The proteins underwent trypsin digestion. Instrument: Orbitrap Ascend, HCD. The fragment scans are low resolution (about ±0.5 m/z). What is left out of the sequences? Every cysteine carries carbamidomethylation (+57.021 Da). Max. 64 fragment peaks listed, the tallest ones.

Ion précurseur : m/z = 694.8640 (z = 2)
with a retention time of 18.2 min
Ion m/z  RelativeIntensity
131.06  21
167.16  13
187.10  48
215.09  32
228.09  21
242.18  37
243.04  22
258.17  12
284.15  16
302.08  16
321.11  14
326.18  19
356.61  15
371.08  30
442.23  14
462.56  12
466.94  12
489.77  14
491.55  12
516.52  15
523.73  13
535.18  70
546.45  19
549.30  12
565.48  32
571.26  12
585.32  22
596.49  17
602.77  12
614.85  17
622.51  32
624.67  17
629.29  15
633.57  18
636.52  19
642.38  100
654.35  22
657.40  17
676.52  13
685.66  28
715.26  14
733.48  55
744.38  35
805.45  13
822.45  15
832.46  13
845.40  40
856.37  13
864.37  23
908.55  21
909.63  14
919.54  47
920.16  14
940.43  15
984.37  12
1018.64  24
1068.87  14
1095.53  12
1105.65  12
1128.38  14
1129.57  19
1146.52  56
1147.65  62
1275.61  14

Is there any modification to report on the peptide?
Yes: a heavy SILAC label on K9 and a heavy SILAC label on K12.

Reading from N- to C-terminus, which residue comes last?
K (lysine).

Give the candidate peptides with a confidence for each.
IQEVGEPSK[+8.0142]EEK[+8.0142]
Probability correct: 99%

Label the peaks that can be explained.
242.18 = b2 | 284.15 = y2 | 442.23 = a4 | 549.30 = y4 | 565.48 = y10-18(2+) | 636.52 = y5 | 733.48 = y6 | 822.45 = b8-18 | 919.54 = y8 | 1018.64 = y9 | 1105.65 = b10 | 1147.65 = y10 | 1275.61 = y11

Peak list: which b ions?
b2 and b10.

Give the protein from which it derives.
Translocation protein SEC62 (SEC62, Q99442), residues 11 to 22.

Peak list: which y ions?
y2, y4, y5, y6, y8, y9, y10 and y11.